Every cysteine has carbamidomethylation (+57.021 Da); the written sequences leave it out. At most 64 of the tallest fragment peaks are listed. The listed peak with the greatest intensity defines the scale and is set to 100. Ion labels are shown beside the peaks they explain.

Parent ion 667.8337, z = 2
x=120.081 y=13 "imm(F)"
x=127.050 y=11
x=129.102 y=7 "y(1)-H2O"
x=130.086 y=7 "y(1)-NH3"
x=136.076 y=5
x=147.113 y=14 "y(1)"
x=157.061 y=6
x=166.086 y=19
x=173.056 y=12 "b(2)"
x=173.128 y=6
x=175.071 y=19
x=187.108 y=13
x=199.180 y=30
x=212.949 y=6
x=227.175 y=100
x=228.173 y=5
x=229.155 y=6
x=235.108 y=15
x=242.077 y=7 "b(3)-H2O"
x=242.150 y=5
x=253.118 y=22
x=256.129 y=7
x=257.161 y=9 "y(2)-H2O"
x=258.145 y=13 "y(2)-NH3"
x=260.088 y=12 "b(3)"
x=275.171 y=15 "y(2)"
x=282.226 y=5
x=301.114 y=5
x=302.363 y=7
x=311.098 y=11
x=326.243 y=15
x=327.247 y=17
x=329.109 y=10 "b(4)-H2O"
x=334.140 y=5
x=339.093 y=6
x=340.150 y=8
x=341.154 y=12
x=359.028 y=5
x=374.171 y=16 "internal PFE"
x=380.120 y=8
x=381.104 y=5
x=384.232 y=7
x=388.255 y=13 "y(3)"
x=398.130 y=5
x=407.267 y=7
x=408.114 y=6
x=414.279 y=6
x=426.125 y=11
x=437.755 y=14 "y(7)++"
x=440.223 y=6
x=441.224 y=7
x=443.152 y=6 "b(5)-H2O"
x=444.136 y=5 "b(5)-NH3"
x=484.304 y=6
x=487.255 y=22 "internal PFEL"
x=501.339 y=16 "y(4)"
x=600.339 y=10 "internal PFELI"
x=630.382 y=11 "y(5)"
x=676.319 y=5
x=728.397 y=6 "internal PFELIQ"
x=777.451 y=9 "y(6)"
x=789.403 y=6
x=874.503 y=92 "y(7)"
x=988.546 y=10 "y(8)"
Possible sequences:
1. GDSSNPFELIQK (confidence 99%)
Mods: none
Elemental formula: C58H91N15O21
Calculated monoisotopic mass: 1333.6514 Da
Error: +1.1 ppm
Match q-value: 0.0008

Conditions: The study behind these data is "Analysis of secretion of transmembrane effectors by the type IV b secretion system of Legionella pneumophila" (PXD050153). The biological material was derived from Legionella pneumophila. Enzyme: trypsin. The mass spectrometer used was Q Exactive, with HCD as the fragmentation method.